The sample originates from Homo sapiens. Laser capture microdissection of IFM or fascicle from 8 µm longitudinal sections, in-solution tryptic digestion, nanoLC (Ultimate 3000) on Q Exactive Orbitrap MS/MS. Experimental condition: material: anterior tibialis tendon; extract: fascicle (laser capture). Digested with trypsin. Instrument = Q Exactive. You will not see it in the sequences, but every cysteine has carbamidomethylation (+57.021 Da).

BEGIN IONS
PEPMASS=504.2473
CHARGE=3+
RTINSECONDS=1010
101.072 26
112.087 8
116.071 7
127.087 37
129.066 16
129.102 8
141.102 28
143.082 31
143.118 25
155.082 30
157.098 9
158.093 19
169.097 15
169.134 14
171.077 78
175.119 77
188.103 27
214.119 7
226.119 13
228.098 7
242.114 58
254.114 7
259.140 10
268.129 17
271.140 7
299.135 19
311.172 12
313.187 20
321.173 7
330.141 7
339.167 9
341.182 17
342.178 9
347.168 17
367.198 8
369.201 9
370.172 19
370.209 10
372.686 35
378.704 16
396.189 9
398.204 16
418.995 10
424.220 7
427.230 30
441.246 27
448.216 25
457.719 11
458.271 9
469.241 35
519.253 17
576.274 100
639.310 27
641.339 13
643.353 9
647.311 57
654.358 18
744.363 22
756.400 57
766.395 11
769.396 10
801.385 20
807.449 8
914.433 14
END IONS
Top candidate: GAP(ox)GAVGAP(ox)GPAGATGDR 0.70; alternatively something else 0.30
Observed mass: 1509.720 Da
Annotation: 101.072 is a2; 112.087 is imm. R-NH3; 127.087 is internal GP-CO; 129.066 is b2; 129.102 is internal VG-CO; 141.102 is internal PA-CO; 143.082 is internal P(ox)G-CO; 155.082 is internal GP; 157.098 is internal VG; 158.093 is y1-NH3; 169.097 is internal PA; 171.077 is internal P(ox)G; 175.119 is y1; 214.119 is a3; 226.119 is internal GPA; 242.114 is b3; 268.129 is internal P(ox)GP; 271.140 is a4; 299.135 is b4; 330.141 is y3-NH3; 339.167 is internal AP(ox)GP; 341.182 is internal P(ox)GAV; 342.178 is a5; 347.168 is y3; 370.172 is b5; 372.686 is y8++; 396.189 is internal P(ox)GPAG; 398.204 is internal P(ox)GAVG; 441.246 is a6; 448.216 is y4; 457.719 is y10++; 469.241 is b6; 519.253 is y5; 576.274 is y6; 647.311 is y7; 744.363 is y8; 801.385 is y9; 914.433 is y10